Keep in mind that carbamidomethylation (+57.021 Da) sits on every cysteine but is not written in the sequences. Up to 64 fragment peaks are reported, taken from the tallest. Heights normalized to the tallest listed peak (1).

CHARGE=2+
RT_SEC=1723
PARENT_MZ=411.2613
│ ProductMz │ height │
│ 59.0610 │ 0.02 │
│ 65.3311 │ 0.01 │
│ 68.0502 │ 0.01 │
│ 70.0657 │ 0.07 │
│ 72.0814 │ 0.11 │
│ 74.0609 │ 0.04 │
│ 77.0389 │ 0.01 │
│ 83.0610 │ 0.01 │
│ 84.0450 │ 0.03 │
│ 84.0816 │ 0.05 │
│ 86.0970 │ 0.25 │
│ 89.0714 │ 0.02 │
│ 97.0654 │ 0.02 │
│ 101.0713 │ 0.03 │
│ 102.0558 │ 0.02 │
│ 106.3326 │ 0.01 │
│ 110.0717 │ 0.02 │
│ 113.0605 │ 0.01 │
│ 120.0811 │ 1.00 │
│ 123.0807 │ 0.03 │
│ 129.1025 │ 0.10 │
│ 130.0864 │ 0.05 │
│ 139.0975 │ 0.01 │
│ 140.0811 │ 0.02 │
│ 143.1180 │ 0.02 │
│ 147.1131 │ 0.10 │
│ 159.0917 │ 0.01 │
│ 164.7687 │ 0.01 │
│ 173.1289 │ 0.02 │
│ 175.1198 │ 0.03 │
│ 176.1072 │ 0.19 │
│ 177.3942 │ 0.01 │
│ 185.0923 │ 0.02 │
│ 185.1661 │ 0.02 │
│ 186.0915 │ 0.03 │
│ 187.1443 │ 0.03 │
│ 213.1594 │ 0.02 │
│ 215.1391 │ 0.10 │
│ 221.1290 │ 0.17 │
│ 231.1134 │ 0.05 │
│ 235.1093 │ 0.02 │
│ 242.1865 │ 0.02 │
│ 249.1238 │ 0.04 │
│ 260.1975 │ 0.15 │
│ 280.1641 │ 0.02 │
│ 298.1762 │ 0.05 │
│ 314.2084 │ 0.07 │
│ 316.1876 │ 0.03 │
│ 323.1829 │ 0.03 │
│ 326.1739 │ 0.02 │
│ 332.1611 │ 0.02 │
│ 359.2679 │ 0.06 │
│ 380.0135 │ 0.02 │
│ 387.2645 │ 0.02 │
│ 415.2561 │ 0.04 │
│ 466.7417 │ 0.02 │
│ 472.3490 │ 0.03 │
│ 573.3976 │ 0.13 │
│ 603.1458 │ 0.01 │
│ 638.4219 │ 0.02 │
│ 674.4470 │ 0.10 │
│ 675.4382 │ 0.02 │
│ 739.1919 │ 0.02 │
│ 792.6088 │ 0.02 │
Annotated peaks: 147.1131 -> y1, 260.1975 -> y2, 359.2679 -> y3, 472.3490 -> y4, 573.3976 -> y5, 674.4470 -> y6, 249.1238 -> b2, 129.1025 -> y1-H2O, 130.0864 -> y1-NH3, 242.1865 -> y2-H2O, 231.1134 -> b2-H2O, 332.1611 -> b3-H2O, 221.1290 -> a2, 185.1661 -> int LV-CO, 187.1443 -> int TL-CO, 213.1594 -> int LV, 215.1391 -> int TL, 298.1762 -> int TTL-H2O, 314.2084 -> int TLV, 316.1876 -> int TTL, 415.2561 -> int TTLV, 72.0814 -> V immonium, 74.0609 -> T immonium, 84.0816 -> K-NH3 immonium, 86.0970 -> L/I immonium, 120.0811 -> F immonium
Interpretation: FTTLVLK
Conf.: 99%
PTMs: none; Explained intensity: 75%; Source protein: Pyridine nucleotide-disulfide oxidoreductase (ANACAC_01731, B0MDT8); Position in protein: 208-214; Protein's organism: Anaerostipes caccae; Residues the ladder does not order: none

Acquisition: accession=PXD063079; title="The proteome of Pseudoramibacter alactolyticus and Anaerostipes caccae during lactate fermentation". Organisms in this study: Anaerostipes caccae and Pseudoramibacter alactolyticus. Conditions of this sample: material: cells; time: mid-exponential phase. Protease used: trypsin. The mass spectrometer used was Q Exactive, with HCD as the fragmentation method.